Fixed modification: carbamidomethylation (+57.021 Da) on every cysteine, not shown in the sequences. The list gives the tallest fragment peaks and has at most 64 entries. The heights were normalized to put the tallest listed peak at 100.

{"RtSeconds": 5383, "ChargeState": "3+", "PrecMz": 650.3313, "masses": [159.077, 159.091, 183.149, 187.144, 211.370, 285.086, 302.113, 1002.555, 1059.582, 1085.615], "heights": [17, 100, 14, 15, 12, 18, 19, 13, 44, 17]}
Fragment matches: b(2) 159.077, immonium W 159.091, internal WD 302.113, y(8) 1002.555, y(9) 1059.582
Assignment: SAWDYGPLGTELKENIR [0.60]

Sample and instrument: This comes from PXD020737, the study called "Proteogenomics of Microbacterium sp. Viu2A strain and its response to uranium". The sample was sourced from Microbacterium sp. Experimental condition: strain: Viu2A. The protease used was trypsin. Measurements were performed with Q Exactive HF as the instrument.